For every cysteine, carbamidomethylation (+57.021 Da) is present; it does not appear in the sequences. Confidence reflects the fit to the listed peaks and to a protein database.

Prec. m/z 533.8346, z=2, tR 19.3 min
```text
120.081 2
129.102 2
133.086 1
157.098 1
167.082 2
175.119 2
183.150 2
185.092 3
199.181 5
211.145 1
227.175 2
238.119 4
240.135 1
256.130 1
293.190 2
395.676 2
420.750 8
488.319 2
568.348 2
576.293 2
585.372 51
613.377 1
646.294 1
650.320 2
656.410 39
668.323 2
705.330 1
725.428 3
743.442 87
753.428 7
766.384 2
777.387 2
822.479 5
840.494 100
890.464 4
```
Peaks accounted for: 157.098 internal PS-CO, 167.082 internal PS-H2O, 175.119 y1, 183.150 internal LP-CO, 185.092 internal PS, 199.181 a2, 211.145 internal LP, 227.175 b2, 238.119 internal PSA-H2O, 256.130 internal PSA, 293.190 y5²⁺, 420.750 y8²⁺, 488.319 y4, 568.348 y5-NH3, 585.372 y5, 656.410 y6, 725.428 y7-H2O, 743.442 y7, 822.479 y8-H2O, 840.494 y8
Putative peptide: LLPSAPSLLR
Estimated probability: 99%
Chemical formula: C49H87N13O13
Calculated mass: 1065.6546 Da
Precursor error: +0.0 ppm
Matched intensity: 91%
Bonds covered: 6 of 9
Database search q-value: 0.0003

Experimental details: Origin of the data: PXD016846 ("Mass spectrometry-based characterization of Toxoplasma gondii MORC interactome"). Species listed for the study: Toxoplasma gondii RH and Toxoplasma gondii PRU. Conditions of this sample: genotype: HA-Flag-tagged MORC, ku80 knockout; material: parasite cell extract, affinity purified eluate gel band; treatment: anti-FLAG pull-down of MORC. enzyme=trypsin.